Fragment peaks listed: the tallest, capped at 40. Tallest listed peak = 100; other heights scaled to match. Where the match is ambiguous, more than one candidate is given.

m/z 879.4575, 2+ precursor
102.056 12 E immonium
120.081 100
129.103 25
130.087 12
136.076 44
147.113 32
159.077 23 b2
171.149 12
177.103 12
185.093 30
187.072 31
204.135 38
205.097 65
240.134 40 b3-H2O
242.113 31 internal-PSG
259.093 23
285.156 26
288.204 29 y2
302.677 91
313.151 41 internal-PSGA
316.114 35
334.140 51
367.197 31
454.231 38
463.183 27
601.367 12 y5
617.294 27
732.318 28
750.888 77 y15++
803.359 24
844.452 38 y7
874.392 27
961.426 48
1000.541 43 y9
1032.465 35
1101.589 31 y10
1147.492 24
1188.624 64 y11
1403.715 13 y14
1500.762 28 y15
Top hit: ASVPSGASTGVNEALELR
Confidence in the match: near certain
Also possible: none in contention
Formula: C73H124N22O28; Theoretical neutral mass: 1756.8955 Da; Precursor mass error: +2.8 ppm; Backbone bonds with an ion: 9 of 17; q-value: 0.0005

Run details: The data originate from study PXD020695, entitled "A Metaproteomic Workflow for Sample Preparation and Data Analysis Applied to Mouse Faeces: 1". Recorded for this sample: organism: mouse gut metagenome; material: faeces. Enzymatic digestion was performed using trypsin. Instrument: Q Exactive HF, HCD.